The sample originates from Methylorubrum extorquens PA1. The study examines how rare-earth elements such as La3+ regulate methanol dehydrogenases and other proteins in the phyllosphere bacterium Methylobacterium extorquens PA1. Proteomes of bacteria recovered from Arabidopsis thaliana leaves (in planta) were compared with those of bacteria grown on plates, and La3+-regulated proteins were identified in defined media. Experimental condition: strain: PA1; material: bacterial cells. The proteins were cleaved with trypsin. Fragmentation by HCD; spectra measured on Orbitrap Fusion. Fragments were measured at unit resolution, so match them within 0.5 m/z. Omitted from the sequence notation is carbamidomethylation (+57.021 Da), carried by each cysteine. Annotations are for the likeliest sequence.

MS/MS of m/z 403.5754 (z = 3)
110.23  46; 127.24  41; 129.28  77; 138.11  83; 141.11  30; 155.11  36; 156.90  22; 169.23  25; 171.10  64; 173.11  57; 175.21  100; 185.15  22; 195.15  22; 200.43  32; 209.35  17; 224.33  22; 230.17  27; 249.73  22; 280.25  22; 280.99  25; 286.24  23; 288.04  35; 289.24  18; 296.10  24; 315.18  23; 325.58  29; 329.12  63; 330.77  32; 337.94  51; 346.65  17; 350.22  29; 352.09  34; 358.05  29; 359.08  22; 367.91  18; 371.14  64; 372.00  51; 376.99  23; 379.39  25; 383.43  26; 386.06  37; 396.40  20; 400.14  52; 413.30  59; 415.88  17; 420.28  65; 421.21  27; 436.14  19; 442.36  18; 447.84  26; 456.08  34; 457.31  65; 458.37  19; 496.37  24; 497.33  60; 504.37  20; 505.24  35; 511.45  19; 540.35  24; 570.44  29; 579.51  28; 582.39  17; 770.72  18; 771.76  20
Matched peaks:
110.23	imm H
173.11	a2
175.21	y1
367.91	b7-H2O++
376.99	b7++ or y7-H2O++
386.06	y7++
396.40	b8-H2O++
400.14	y3
436.14	y8++
457.31	y4
458.37	y4 13C
505.24	y9++
540.35	b5
570.44	y5
Possible peptides:
#1 SIHTTVIGPKR 0.99
Mods: none
Elemental formula: C53H93N17O15
Calculated monoisotopic mass: 1207.7037 Da
Error: +0.5 ppm
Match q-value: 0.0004
Neutral mass: 1207.704 Da